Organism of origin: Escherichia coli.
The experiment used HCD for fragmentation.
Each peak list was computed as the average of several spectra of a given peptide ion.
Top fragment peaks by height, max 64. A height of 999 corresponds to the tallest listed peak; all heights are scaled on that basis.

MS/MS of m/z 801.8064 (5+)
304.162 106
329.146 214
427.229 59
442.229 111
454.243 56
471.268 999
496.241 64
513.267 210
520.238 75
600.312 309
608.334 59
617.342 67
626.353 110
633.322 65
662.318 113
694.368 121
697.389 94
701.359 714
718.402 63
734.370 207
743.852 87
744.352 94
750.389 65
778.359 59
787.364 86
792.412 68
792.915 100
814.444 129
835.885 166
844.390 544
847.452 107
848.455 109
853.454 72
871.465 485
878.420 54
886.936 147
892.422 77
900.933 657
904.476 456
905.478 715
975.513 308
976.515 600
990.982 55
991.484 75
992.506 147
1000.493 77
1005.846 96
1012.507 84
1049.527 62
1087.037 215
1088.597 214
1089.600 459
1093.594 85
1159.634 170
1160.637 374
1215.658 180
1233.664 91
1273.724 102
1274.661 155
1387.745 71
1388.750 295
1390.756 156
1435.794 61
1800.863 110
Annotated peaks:
427.229	y8-H2O++
454.243	y4-NH3
471.268	y4
600.312	y5
701.359	y6
718.402	y14++
744.352	b12++
814.444	y7
853.454	y8-H2O
871.465	y8
1012.507	b27+++
1093.594	y21-NH3++
1435.794	y14
Peptide matches:
* LFNN(deam)KPDEHLDYSN(deam)IPTVVFSHPPIGTVGLTEPQAR	very low, 25%
* LFN(deam)NKPDEHLDYSN(deam)IPTVVFSHPPIGTVGLTEPQAR	very low, 20%
* LFN(deam)N(deam)KPDEHLDYSNIPTVVFSHPPIGTVGLTEPQAR	very low, 10%